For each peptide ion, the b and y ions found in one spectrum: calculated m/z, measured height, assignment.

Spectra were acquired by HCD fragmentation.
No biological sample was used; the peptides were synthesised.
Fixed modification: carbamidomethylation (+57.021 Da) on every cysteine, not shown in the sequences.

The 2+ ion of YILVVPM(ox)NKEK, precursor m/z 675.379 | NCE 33
147.113|189 y1, 277.155|999 b2, 381.694|112 y6(2+), 390.239|591 b3, 404.250|20 y3, 431.229|79 y7(2+)
480.763|26 y8(2+), 489.307|223 b4, 518.293|50 y4, 537.305|177 y9(2+), 537.804|65 b9(2+), 588.376|24 b5
593.847|27 y10(2+), 665.329|26 y5, 762.381|908 y6, 861.450|373 y7, 960.518|232 y8, 1073.602|290 y9
1074.602|144 b9, 1186.686|10 y10

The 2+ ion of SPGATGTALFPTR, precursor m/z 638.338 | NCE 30
175.119|169 y1, 185.092|352 b2, 242.114|628 b3, 313.151|509 b4, 373.219|548 y3, 414.198|199 b5
471.220|36 b6, 520.288|387 y4, 572.267|44 b7, 594.822|668 y12(2+), 633.372|319 y5, 643.305|64 b8
704.409|370 y6, 756.389|61 b9, 805.457|326 y7, 862.478|891 y8, 963.526|999 y9, 1034.563|271 y10
1091.584|548 y11

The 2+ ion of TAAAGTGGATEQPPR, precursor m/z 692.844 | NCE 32
173.092|672 b2, 175.119|151 y1, 244.129|951 b3, 272.172|280 y2, 315.166|244 b4, 369.224|694 y3
497.283|220 y4, 626.326|156 y5, 727.373|311 y6, 798.410|250 y7, 855.432|353 y8, 912.453|983 y9
1013.501|418 y10, 1070.522|999 y11, 1141.560|355 y12

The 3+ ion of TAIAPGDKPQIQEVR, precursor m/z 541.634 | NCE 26
173.092|139 b2, 175.119|7 y1, 274.187|24 y2, 286.176|181 b3, 357.213|69 b4, 403.230|3 y3
435.246|4 y7(2+), 454.266|1 b5, 499.293|19 y8(2+), 531.289|8 y4, 556.807|8 y9(2+), 585.317|43 y10(2+)
626.314|2 b7, 633.844|999 y11(2+), 644.373|4 y5, 669.362|436 y12(2+), 725.904|175 y13(2+), 761.423|10 y14(2+)
772.431|3 y6, 869.484|64 y7, 997.579|3 y8, 1169.627|3 y10